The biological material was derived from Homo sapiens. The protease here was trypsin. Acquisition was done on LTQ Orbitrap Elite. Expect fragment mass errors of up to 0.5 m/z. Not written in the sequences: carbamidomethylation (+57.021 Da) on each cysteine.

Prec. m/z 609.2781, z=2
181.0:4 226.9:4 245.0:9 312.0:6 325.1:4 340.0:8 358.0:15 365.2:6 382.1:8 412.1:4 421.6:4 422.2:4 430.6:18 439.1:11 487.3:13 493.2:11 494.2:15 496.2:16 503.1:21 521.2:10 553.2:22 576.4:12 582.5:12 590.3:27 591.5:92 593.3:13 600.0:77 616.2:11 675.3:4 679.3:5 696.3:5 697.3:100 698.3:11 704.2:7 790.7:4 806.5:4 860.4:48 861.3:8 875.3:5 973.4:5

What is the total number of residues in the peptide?
It has 13 residues.

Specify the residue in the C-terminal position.
That is arginine (R).

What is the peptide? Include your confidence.
EDIYSGGGGGGSR[Label:13C(6)] (prob. 99%)

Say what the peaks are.
181.0	y1
226.9	b2-18
245.0	b2
325.1	y3
340.0	b3-18
358.0	b3
365.2	y4-17
382.1	y4
430.6	y10^2
439.1	y5
487.3	y11^2
493.2	a4
496.2	y6
503.1	b4-18
521.2	b4
553.2	y7
590.3	b5-18
593.3	y8-17
600.0	precursor-18^2
679.3	y9-18
697.3	y9
698.3	y9 isotope
704.2	b7-18
860.4	y10
861.3	y10 isotope
875.3	b10-18
973.4	y11

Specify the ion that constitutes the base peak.
For m/z 697.3, the assignment is y9: the last 9 residues (SGGGGGGSR), charge 1+.